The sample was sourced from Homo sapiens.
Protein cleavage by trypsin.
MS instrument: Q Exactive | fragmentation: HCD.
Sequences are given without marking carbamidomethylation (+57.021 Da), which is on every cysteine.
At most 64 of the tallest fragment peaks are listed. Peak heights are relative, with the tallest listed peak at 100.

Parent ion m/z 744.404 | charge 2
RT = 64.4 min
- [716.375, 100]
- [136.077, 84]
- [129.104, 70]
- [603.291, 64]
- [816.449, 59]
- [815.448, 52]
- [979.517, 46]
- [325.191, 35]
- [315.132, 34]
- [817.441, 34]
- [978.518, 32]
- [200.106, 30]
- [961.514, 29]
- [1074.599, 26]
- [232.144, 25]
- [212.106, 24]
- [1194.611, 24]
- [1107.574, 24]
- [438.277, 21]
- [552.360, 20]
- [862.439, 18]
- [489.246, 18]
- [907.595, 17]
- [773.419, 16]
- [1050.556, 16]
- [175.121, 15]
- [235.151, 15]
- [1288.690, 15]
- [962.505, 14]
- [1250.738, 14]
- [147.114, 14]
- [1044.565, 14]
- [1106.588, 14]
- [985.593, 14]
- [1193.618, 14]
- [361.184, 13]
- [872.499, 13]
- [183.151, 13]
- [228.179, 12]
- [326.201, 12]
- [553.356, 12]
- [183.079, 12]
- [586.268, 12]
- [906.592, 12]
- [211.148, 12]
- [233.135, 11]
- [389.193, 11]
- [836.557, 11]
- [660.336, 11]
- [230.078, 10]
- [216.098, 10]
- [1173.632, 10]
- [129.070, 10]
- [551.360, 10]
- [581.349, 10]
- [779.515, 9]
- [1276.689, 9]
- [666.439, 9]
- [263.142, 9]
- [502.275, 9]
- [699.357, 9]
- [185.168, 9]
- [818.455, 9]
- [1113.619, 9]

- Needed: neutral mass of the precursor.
  1486.793 Da = 2 × (m/z − 1.00728).

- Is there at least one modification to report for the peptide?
  No, there is none to report.

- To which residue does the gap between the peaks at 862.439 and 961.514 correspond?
  That is a gap of 99.075, so it matches valine (V) (residue mass 99.068).

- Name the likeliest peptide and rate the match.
  * AQDVLVQEMEVVK | 99%

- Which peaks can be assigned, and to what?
  716.38: y6-H2O, 129.10: y1-H2O, 315.13: b3, 200.11: b2, 961.51: y8, 1074.60: y9, 862.44: y7, 1288.69: y11, 147.11: y1, 183.08: b2-NH3

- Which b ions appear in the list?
  b2 and b3.